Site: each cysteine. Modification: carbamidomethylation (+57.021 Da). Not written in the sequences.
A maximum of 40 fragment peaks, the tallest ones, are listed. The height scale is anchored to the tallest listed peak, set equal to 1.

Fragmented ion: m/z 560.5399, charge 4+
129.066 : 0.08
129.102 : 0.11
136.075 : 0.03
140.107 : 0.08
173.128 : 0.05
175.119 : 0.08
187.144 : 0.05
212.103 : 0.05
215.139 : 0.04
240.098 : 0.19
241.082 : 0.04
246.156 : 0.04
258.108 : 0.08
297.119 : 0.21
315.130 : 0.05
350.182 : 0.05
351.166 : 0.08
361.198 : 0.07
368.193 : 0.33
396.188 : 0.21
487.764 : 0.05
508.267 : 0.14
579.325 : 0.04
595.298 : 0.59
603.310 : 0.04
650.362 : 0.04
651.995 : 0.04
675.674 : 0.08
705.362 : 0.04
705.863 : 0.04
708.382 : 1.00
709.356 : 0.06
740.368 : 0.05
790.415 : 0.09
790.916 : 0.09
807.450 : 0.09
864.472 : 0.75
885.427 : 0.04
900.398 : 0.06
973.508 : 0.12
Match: LTAK(prop)KQELEEICHDLEAR
Estimated confidence: very low
Runners-up: LTAKK(prop)QELEEICHDLEAR, very low
Measured neutral mass: 2238.130 Da
Fragment matches (top candidate):
129.066 : 0.08 = unassigned
129.102 : 0.11 = unassigned
136.075 : 0.03 = unassigned
140.107 : 0.08 = unassigned
173.128 : 0.05 = unassigned
175.119 : 0.08 = y1
187.144 : 0.05 = a2
212.103 : 0.05 = unassigned
215.139 : 0.04 = b2
240.098 : 0.19 = unassigned
241.082 : 0.04 = unassigned
246.156 : 0.04 = y2
258.108 : 0.08 = unassigned
297.119 : 0.21 = unassigned
315.130 : 0.05 = unassigned
350.182 : 0.05 = unassigned
351.166 : 0.08 = unassigned
361.198 : 0.07 = unassigned
368.193 : 0.33 = unassigned
396.188 : 0.21 = unassigned
487.764 : 0.05 = unassigned
508.267 : 0.14 = unassigned
579.325 : 0.04 = unassigned
595.298 : 0.59 = unassigned
603.310 : 0.04 = y5
650.362 : 0.04 = unassigned
651.995 : 0.04 = y15^3+
675.674 : 0.08 = y16^3+
705.362 : 0.04 = unassigned
705.863 : 0.04 = unassigned
708.382 : 1.00 = unassigned
709.356 : 0.06 = y17^3+
740.368 : 0.05 = y6
790.415 : 0.09 = unassigned
790.916 : 0.09 = unassigned
807.450 : 0.09 = unassigned
864.472 : 0.75 = unassigned
885.427 : 0.04 = y14^2+
900.398 : 0.06 = y7
973.508 : 0.12 = unassigned

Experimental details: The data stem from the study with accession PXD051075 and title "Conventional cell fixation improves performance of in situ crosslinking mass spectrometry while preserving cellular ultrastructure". Species listed for the study: Escherichia coli and Homo sapiens. Protease: trypsin. Mass spectrometer: Orbitrap Eclipse. Fragmentation method: HCD.